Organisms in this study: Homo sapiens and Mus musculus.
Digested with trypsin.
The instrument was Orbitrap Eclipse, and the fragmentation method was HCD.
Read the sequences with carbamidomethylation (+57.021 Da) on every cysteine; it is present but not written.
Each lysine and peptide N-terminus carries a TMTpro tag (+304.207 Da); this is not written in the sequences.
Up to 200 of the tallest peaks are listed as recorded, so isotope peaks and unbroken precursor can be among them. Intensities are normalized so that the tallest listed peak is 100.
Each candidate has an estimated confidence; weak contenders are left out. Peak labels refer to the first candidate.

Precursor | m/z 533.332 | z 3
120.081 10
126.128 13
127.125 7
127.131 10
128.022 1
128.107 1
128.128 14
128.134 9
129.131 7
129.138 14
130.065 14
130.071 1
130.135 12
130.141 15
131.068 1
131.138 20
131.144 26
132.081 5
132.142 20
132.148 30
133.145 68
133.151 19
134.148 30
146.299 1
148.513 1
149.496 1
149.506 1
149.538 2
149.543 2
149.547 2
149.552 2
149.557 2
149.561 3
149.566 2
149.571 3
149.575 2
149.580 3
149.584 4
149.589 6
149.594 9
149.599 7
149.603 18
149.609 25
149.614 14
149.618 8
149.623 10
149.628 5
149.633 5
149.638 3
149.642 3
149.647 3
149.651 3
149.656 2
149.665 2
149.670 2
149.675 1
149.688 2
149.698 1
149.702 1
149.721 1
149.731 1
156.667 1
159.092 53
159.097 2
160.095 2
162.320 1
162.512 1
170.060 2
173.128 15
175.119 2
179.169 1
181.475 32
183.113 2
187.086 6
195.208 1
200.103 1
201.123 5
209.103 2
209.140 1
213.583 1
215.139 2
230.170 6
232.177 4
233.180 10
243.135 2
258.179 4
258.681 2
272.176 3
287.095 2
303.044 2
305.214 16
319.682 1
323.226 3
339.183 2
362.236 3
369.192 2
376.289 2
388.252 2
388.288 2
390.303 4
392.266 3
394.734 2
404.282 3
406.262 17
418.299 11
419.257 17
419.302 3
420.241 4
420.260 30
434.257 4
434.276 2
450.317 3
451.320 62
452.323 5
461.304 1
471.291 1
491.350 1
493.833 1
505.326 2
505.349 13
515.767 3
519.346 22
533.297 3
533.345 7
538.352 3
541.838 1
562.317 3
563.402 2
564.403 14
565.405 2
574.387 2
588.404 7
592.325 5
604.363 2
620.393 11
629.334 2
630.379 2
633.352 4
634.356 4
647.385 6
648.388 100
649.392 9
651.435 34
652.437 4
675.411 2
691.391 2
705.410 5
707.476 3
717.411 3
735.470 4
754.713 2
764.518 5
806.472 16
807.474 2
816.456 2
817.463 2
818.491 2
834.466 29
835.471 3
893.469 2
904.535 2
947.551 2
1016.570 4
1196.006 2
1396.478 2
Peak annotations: y1 +K = 451.320 | y2 +L = 564.403 | y3 +S = 651.435 | y4 +L = 764.518 | b1 +T = 406.262 | b2 +L = 519.346 | b3 +E = 648.388 | b4 +W = 834.466 | b5 +L = 947.551 | b3-H2O = 630.379 | b4-H2O = 816.456 | b6-H2O = 1016.570 | a2 = 491.350 | a3 = 620.393 | a4 = 806.472 | int LS-CO = 173.128 | int LS-H2O = 183.113 | int LS = 201.123 | int LE-CO = 215.139 | int LE = 243.135 | Imm-W = 159.092 | intact tag = 305.214 | reporter = 126.128 | reporter = 127.125 | reporter = 127.131 | reporter = 128.128 | reporter = 128.134 | reporter = 129.131 | reporter = 129.138 | reporter = 130.135 | reporter = 130.141 | reporter = 131.138 | reporter = 131.144 | reporter = 132.142 | reporter = 132.148 | reporter = 133.145 | reporter = 133.151 | reporter = 134.148 | Imm-W M+1 = 160.095 | y1 M+1 = 452.323 | y2 M+1 = 565.405 | b3 M+1 = 649.392 | y3 M+1 = 652.437 | a4 M+1 = 807.474 | b4-H2O M+1 = 817.463 | b4 M+1 = 835.471
Ranked matches: {"TLEWLSLK": "99%"}
Molecular formula: C63[13C]14H126N12[15N]4O19
Theoretical neutral mass: 1596.9736 Da
Intensity explained: 61%
Cleavages seen: 7 of 7